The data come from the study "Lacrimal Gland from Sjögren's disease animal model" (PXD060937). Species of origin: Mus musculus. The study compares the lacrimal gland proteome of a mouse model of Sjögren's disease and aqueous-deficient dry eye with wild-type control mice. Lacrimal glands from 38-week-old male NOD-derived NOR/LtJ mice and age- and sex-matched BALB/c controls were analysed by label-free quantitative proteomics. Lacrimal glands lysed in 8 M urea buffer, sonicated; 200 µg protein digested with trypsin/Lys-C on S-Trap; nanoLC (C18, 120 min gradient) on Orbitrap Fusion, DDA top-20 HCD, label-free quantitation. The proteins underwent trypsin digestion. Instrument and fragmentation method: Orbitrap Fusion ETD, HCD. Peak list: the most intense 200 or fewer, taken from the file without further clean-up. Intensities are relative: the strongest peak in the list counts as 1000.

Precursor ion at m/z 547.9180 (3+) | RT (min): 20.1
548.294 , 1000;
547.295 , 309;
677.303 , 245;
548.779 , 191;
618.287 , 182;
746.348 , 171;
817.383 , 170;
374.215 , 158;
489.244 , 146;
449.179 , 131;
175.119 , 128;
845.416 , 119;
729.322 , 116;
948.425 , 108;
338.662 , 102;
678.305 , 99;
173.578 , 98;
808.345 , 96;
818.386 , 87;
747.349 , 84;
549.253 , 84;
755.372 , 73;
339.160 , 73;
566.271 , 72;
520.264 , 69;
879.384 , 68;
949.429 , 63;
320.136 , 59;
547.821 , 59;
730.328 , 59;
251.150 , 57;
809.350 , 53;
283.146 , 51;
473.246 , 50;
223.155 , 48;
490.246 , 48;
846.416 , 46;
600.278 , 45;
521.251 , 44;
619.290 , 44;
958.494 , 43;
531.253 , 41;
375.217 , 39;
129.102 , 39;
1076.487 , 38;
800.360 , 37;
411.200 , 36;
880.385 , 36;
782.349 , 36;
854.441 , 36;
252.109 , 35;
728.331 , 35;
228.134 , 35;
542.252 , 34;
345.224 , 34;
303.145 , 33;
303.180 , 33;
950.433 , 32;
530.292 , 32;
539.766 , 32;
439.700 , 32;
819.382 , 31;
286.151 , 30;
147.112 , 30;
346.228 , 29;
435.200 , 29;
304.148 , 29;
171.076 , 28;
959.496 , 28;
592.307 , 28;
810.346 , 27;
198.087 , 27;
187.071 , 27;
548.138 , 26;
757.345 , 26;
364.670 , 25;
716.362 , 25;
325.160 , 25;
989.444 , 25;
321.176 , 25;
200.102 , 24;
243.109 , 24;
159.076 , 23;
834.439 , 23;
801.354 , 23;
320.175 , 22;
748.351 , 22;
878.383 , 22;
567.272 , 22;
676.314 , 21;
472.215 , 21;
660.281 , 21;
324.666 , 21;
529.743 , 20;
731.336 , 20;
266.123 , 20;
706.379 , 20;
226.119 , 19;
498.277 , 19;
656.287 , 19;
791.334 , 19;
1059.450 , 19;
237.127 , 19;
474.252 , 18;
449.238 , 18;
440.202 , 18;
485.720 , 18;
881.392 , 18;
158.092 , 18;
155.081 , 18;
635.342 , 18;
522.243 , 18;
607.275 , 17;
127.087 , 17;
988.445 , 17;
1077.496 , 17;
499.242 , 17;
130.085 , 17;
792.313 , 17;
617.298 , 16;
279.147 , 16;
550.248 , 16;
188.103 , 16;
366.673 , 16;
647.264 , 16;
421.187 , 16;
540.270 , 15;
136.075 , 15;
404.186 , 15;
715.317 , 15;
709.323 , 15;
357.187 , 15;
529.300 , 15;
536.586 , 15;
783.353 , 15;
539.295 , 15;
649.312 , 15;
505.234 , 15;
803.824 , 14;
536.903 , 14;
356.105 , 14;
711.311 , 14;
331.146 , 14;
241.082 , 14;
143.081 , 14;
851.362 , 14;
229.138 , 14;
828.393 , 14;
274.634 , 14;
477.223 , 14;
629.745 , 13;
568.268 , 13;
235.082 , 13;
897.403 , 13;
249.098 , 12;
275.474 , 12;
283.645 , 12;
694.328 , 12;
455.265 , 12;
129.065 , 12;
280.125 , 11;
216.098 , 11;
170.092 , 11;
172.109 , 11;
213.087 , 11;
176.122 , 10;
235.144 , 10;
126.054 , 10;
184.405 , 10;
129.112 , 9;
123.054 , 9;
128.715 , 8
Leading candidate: QSVNHQMAQEDAQR [0.99]
PTMs: none
Elemental formula: C64H104N24O25S
Calculated monoisotopic mass: 1640.7325 Da
Bonds covered: 12 of 13
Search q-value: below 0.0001
Source protein: Annexin A7 (Anxa7, Q07076)
Protein positions: 310-323
Protein's organism: Mus musculus
Observed mass: 1640.732 Da
Residues the ladder does not order: V3-N4
Fragment assignments: y1-NH3 158.092 | internal DA-CO 159.076 | internal AQ-CO 172.109 | y1 175.119 | y1 isotope 176.122 | internal DA 187.071 | a2 188.103 | b2-H2O 198.087 | internal AQ 200.102 | b2 216.098 | internal NH 252.109 | b5-H2O++ 274.634 | y2-NH3 286.151 | y2 303.180 | internal QMA 331.146 | b6-H2O++ 338.662 | b6-H2O++ isotope 339.160 | y3-NH3 357.187 | y6-H2O++ 364.670 | y3 374.215 | y3 isotope 375.217 | b7-H2O++ 404.186 | b4-H2O 411.200 | b8-H2O++ 439.700 | b8-H2O++ isotope 440.202 | y4-NH3 472.215 | y4 489.244 | y4 isotope 490.246 | y13+++ 505.234 | y9-H2O++ 529.743 | b5 566.271 | b5 isotope 567.272 | y5-H2O 600.278 | y10++ 607.275 | y5 618.287 | y5 isotope 619.290 | b6-H2O 676.314 | b6-NH3 677.303 | b6-NH3 isotope 678.305 | b6 694.328 | y6-H2O 728.331 | y6-NH3 729.322 | y6-NH3 isotope 730.328 | y6-NH3 2nd isotope 731.336 | y6 746.348 | y6 isotope 747.349 | y6 2nd isotope 748.351 | y13++ 757.345 | y7-NH3 800.360 | b7-NH3 808.345 | b7-NH3 isotope 809.350 | b7-NH3 2nd isotope 810.346 | y7 817.383 | y7 isotope 818.386 | y7 2nd isotope 819.382 | b8-NH3 879.384 | b8-NH3 isotope 880.385 | b8-NH3 2nd isotope 881.392 | y8 948.425 | y8 isotope 949.429 | y8 2nd isotope 950.433 | y9-NH3 1059.450 | y9 1076.487 | y9 isotope 1077.496